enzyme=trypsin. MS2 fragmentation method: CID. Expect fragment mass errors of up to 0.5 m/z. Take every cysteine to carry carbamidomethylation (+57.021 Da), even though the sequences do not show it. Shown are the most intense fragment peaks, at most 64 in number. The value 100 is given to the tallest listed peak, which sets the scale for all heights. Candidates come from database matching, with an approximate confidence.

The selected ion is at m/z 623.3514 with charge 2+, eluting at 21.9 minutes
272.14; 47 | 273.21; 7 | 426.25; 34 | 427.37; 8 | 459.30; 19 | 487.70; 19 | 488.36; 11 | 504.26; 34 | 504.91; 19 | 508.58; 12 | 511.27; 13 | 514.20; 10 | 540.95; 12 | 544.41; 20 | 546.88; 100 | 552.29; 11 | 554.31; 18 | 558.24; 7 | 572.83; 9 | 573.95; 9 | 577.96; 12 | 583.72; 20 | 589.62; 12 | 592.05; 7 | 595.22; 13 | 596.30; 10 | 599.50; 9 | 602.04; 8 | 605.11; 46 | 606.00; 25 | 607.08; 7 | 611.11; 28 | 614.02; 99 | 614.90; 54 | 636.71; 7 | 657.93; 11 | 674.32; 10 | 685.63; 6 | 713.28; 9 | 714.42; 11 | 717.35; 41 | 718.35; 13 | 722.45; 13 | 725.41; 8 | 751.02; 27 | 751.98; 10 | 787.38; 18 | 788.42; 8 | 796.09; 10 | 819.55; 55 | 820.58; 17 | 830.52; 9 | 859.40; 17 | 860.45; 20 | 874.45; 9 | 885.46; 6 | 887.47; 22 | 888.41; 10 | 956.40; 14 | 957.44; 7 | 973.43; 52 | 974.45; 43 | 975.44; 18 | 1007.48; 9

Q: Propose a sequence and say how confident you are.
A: GTISGIYKPGPR, probability 99%

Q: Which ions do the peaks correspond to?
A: 272.14 y2 or b3 | 426.25 y4 | 427.37 y4+i | 487.70 y9²⁺ or b10²⁺ | 511.27 b6-H2O | 544.41 y10²⁺ | 554.31 y5 | 614.02 precursor-H2O²⁺ | 674.32 b7-H2O | 717.35 y6 | 718.35 y6+i | 830.52 y7 | 887.47 y8 | 888.41 y8+i | 956.40 b10-H2O or y9-H2O

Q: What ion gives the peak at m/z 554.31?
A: The signal at m/z 554.31 is annotated y5: the last 5 residues (KPGPR), charge 1+.

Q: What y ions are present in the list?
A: y4, y5, y6, y7, y8 and y10.

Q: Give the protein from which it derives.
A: Fibrocystin-L (CHLRE_07g340450v5, A0A2K3DKH4), residues 3874 to 3885.

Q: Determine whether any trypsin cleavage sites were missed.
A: None.